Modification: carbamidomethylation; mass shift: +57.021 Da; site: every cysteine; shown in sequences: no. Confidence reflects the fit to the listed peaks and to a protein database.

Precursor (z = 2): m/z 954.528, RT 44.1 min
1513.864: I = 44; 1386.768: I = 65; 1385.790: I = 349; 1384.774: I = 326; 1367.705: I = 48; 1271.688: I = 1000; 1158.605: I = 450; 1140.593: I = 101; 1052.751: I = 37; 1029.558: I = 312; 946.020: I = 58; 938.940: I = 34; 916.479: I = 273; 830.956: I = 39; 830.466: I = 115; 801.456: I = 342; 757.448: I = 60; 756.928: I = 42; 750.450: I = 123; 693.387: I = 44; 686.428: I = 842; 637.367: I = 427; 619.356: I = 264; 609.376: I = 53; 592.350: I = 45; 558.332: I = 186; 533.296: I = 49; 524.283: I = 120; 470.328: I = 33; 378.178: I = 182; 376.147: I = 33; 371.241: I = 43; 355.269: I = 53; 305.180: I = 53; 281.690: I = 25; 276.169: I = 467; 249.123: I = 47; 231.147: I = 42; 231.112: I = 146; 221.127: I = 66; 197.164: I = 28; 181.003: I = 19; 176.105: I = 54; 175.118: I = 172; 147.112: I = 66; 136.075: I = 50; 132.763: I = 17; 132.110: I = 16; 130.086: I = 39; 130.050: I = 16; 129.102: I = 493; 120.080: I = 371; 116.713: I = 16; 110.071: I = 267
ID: (+43.01)-SKHKIIELDDKGQVVR
Assignment confidence: near certain, 99%
PTMs: carbamylation on the N-terminus; Monoisotopic mass: 1907.0589 Da; Intensity explained: 63%; Backbone bonds with an ion: 10 of 15; Protein match: Gamma-butyrobetaine dioxygenase (BBOX1, O75936); Location: 273-288; Organism: Homo sapiens; Measured neutral mass: 1907.041 Da; Residues whose order the peaks leave open: S1-H3, G12-V15
Peak labels: 110.071 H immonium | 175.118 y1 | 231.147 a2 | 355.269 int KII | 524.283 b4 | 558.332 y5 | 609.376 a5 | 619.356 b5-H2O | 637.367 b5 | 686.428 y6 | 750.450 b6 | 756.928 y13++ | 801.456 y7 | 916.479 y8 | 946.020 prec-NH3++ | 1029.558 y9 | 1140.593 y10-H2O | 1158.605 y10 | 1271.688 y11 | 1384.774 y12

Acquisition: Organism of origin: Homo sapiens. Fragmentation by HCD.